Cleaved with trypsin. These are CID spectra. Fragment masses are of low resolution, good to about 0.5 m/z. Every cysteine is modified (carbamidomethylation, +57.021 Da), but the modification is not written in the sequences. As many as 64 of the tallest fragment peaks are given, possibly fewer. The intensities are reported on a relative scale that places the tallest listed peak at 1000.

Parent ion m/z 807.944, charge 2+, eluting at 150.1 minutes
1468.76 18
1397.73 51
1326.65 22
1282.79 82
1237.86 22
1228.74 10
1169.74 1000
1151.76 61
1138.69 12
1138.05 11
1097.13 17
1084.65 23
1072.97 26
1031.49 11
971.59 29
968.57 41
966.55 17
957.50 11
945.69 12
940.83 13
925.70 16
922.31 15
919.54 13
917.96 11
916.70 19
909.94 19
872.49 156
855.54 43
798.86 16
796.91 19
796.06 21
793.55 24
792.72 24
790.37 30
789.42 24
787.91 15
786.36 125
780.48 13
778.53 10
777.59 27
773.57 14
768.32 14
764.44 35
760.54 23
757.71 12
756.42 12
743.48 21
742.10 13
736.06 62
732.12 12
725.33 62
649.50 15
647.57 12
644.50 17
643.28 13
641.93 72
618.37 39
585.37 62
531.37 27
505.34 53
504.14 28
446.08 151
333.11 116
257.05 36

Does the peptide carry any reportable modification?
Yes, the following: carbamylation on the N-terminus.

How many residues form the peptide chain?
Peptide length = 15 residues.

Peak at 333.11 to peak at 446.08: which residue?
Gap of 112.97 observed, consistent with residue mass 113.08 for leucine or isoleucine (L/I).

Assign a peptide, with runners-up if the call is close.
1) (+43.01)-TGMLPTVDIIELAAK - 0.85

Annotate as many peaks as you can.
531.37: y5, 872.49: y8, 1169.74: y11, 585.37: y11++, 1282.79: y12, 641.93: y12++, 736.06: y14++, 333.11: b3, 446.08: b4, 743.48: b7, 1084.65: b10, 1326.65: b12, 1397.73: b13, 1468.76: b14, 855.54: y8-NH3, 1151.76: y11-H2O, 725.33: b7-H2O